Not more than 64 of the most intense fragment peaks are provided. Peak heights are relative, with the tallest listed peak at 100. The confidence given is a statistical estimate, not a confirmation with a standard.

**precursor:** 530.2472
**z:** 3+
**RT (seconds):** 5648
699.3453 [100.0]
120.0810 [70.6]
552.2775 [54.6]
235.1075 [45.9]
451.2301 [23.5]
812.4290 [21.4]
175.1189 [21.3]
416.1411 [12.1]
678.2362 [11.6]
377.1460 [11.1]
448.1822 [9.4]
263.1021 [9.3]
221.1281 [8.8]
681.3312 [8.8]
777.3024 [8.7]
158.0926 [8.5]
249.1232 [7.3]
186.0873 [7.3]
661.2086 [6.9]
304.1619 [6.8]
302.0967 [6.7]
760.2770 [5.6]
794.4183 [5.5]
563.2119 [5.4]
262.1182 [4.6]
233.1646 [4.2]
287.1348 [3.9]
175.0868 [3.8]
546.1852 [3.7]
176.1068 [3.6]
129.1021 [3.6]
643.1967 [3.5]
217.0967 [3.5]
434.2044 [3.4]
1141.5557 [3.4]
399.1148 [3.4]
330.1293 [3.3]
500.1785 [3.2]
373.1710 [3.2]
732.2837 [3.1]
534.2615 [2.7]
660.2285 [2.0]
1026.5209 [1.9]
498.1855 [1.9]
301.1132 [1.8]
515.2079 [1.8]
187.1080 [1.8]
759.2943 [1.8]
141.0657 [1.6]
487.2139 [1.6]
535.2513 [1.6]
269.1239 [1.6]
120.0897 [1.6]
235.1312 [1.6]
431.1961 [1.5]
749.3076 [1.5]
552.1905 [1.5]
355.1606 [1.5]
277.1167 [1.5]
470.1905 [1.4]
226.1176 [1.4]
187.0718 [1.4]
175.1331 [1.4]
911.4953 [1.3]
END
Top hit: DFNADDVIFTFER
Confidence in the match: firm, 99%
Calculated monoisotopic mass: 1587.7205 Da; Error: -0.5 ppm; Intensity explained: 90%; Backbone bonds with an ion: 11 of 12; Protein match: Extracellular solute-binding protein, family 5 (Pden_1671, A1B2M4); Order not shown by the fragments: D1-F2
Peak annotations:
* 175.1189 = y1
* 304.1619 = y2
* 451.2301 = y3
* 226.1176 = y3^2
* 552.2775 = y4
* 699.3453 = y5
* 812.4290 = y6
* 911.4953 = y7
* 1026.5209 = y8
* 1141.5557 = y9
* 263.1021 = b2
* 377.1460 = b3
* 448.1822 = b4
* 563.2119 = b5
* 678.2362 = b6
* 777.3024 = b7
* 158.0926 = y1-17
* 287.1348 = y2-17
* 434.2044 = y3-17
* 534.2615 = y4-18
* 535.2513 = y4-17
* 681.3312 = y5-18
* 794.4183 = y6-18
* 546.1852 = b5-17
* 660.2285 = b6-18
* 661.2086 = b6-17
* 759.2943 = b7-18
* 760.2770 = b7-17
* 235.1075 = a2
* 749.3076 = a7
* 186.0873 = internal NA
* 187.0718 = internal AD
* 221.1281 = internal FT-28
* 249.1232 = internal FT
* 262.1182 = internal FN
* 277.1167 = internal FE
* 301.1132 = internal NAD
* 302.0967 = internal ADD
* 330.1293 = internal DDV
* 416.1411 = internal NADD
* 120.0810 = immonium F

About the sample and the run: This one is from Paracoccus denitrificans SD1. The sample: material: cells. The peptides result from digestion with trypsin. Fragmentation: HCD; instrument: Orbitrap Exploris 480.